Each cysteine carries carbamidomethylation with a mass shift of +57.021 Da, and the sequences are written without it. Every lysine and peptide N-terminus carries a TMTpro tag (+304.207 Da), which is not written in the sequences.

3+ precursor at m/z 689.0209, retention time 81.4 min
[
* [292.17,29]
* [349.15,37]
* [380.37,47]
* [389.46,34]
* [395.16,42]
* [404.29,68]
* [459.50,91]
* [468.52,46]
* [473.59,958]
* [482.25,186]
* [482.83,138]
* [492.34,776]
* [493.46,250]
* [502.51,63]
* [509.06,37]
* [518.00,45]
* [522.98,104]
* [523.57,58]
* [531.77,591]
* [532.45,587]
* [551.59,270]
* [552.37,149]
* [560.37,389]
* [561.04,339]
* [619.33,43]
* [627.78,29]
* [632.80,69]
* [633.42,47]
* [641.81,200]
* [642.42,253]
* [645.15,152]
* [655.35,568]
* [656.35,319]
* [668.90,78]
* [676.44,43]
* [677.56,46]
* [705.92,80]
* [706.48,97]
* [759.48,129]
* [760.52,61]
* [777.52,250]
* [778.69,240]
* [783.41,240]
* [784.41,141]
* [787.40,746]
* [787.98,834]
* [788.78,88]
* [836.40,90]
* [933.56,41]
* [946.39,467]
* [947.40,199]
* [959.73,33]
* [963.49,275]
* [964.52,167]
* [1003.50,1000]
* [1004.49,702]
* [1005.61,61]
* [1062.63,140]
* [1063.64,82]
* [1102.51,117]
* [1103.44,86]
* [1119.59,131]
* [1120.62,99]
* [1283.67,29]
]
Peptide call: VQSGTWVGYQYPGYR [secure, 99%]
Mods: only the fixed ones | Formula: C90[13C]7H138N22[15N]2O26 | Matched intensity: 71% | Protein: Beta-crystallin B2 (Crybb2, P62696) | Taxon: Mus musculus
What each peak is:
[
* [292.17,29] = ?
* [349.15,37] = ?
* [380.37,47] = ?
* [389.46,34] = ?
* [395.16,42] = y3
* [404.29,68] = b1
* [459.50,91] = ?
* [468.52,46] = ?
* [473.59,958] = y7²⁺
* [482.25,186] = ?
* [482.83,138] = ?
* [492.34,776] = y4
* [493.46,250] = y4 M+1
* [502.51,63] = y8²⁺
* [509.06,37] = ?
* [518.00,45] = ?
* [522.98,104] = b7-H2O²⁺
* [523.57,58] = ?
* [531.77,591] = b7²⁺
* [532.45,587] = ?
* [551.59,270] = b8-H2O²⁺ or y9²⁺
* [552.37,149] = ?
* [560.37,389] = b8²⁺
* [561.04,339] = ?
* [619.33,43] = b3
* [627.78,29] = ?
* [632.80,69] = b9-H2O²⁺
* [633.42,47] = ?
* [641.81,200] = b9²⁺
* [642.42,253] = ?
* [645.15,152] = y10²⁺
* [655.35,568] = y5
* [656.35,319] = y5 M+1
* [668.90,78] = ?
* [676.44,43] = b4
* [677.56,46] = ?
* [705.92,80] = b10²⁺
* [706.48,97] = ?
* [759.48,129] = b5-H2O
* [760.52,61] = ?
* [777.52,250] = b5
* [778.69,240] = ?
* [783.41,240] = y6
* [784.41,141] = y6 M+1
* [787.40,746] = b11²⁺
* [787.98,834] = ?
* [788.78,88] = ?
* [836.40,90] = b12²⁺
* [933.56,41] = ?
* [946.39,467] = y7 or b14²⁺
* [947.40,199] = ?
* [959.73,33] = ?
* [963.49,275] = b6
* [964.52,167] = b6 M+1
* [1003.50,1000] = y8
* [1004.49,702] = y8 M+1
* [1005.61,61] = ?
* [1062.63,140] = b7
* [1063.64,82] = b7 M+1
* [1102.51,117] = y9
* [1103.44,86] = y9 M+1
* [1119.59,131] = b8
* [1120.62,99] = b8 M+1
* [1283.67,29] = ?
]

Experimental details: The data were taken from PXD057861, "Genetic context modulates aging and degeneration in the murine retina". Sample source (organism): Mus musculus. Sample conditions: material: retina; mixed conditions: nine mouse strains at 4, 12 and 18 months, both sexes, plus pooled carrier channel. Proteins were digested with trypsin. The mass spectrometer used was Orbitrap Eclipse, with CID as the fragmentation method. MS2 resolution: low (0.5 m/z tolerance).